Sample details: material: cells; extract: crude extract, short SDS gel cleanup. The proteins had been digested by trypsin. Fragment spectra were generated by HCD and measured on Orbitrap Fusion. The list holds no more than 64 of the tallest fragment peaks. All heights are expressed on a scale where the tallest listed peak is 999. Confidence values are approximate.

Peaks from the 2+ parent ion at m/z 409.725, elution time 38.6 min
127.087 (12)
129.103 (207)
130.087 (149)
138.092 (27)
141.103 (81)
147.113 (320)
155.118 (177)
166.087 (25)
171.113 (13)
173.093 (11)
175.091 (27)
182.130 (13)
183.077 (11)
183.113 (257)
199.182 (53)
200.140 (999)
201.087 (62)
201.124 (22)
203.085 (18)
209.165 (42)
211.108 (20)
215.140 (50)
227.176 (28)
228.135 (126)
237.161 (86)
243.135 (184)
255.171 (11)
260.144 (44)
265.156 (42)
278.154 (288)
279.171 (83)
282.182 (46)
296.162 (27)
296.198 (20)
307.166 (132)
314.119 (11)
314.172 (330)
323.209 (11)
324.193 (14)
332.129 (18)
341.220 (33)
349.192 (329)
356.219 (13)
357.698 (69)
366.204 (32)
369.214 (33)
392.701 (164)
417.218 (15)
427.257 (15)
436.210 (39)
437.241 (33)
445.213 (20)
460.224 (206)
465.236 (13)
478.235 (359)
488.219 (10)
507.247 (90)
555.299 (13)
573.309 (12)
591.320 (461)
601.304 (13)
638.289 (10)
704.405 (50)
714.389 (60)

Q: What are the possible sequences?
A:
1. NLLEAMK | almost certain

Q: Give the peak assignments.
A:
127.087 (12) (unknown)
129.103 (207) (y1-H2O+)
130.087 (149) (y1-NH3+)
138.092 (27) (unknown)
141.103 (81) (unknown)
147.113 (320) (y1+)
155.118 (177) (unknown)
166.087 (25) (unknown)
171.113 (13) (unknown)
173.093 (11) (int(EA-CO))
175.091 (27) (int(AM-CO))
182.130 (13) (unknown)
183.077 (11) (int(EA-H2O))
183.113 (257) (unknown)
199.182 (53) (int(LL-CO))
200.140 (999) (a2+)
201.087 (62) (int(EA))
201.124 (22) (unknown)
203.085 (18) (int(AM))
209.165 (42) (unknown)
211.108 (20) (b2-NH3+)
215.140 (50) (int(LE-CO))
227.176 (28) (int(LL))
228.135 (126) (b2+)
237.161 (86) (unknown)
243.135 (184) (int(LE))
255.171 (11) (unknown)
260.144 (44) (y2-H2O+)
265.156 (42) (unknown)
278.154 (288) (y2+)
279.171 (83) (unknown)
282.182 (46) (unknown)
296.162 (27) (y5++)
296.198 (20) (unknown)
307.166 (132) (unknown)
314.119 (11) (int(EAM-H2O))
314.172 (330) (int(LEA))
323.209 (11) (b3-H2O+)
324.193 (14) (b3-NH3+)
332.129 (18) (int(EAM))
341.220 (33) (b3+)
349.192 (329) (y3+)
356.219 (13) (int(LLE))
357.698 (69) (unknown)
366.204 (32) (unknown)
369.214 (33) (unknown)
392.701 (164) (unknown)
417.218 (15) (unknown)
427.257 (15) (int(LLEA))
436.210 (39) (unknown)
437.241 (33) (unknown)
445.213 (20) (int(LEAM))
460.224 (206) (y4-H2O+)
465.236 (13) (unknown)
478.235 (359) (y4+)
488.219 (10) (unknown)
507.247 (90) (unknown)
555.299 (13) (unknown)
573.309 (12) (y5-H2O+)
591.320 (461) (y5+)
601.304 (13) (unknown)
638.289 (10) (unknown)
704.405 (50) (y6+)
714.389 (60) (unknown)

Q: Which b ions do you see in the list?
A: b2 and b3.